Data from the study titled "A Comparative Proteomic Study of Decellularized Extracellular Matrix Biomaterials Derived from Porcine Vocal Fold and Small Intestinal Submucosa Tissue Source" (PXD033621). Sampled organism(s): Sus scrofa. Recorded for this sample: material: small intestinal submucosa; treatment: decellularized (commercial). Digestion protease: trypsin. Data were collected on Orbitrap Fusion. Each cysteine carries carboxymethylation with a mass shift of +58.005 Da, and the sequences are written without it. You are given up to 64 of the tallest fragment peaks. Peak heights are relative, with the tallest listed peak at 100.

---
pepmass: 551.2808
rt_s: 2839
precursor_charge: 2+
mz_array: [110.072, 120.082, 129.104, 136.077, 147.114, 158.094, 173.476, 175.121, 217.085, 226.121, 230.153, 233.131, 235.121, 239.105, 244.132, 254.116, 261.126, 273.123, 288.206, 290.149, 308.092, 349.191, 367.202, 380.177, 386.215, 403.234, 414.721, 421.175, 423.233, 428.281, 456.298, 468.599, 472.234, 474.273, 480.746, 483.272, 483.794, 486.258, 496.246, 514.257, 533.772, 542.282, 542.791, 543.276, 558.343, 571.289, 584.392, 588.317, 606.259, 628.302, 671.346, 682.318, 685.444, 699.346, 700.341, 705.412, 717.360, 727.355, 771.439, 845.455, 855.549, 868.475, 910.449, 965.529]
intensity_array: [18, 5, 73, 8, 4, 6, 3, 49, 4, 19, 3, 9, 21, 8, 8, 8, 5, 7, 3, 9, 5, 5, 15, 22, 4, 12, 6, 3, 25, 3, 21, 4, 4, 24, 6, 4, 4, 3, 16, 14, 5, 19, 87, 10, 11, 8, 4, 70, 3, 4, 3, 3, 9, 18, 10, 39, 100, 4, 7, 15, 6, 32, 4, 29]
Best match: [Formyl]-LDKENALDR (45%); [Formyl]-LDKENAIDR (45%)
Neutral mass: 1100.547 Da
What each peak is (first sequence):
ion	m/z
y1-NH3	158.094
y1	175.121
b2-H2O	239.105
internal DK	244.132
y2-NH3	273.123
y2	290.149
b3-H2O	367.202
y3	403.234
y7-NH3^2	414.721
y7^2	423.233
y8-NH3^2	472.234
y4	474.273
y8^2	480.746
a4	486.258
b4-H2O	496.246
b4	514.257
precursor-H2O^2	542.282
y5-NH3	571.289
y5	588.317
b5	628.302
b6-NH3	682.318
y6-H2O	699.346
y6-NH3	700.341
y6	717.360
y7	845.455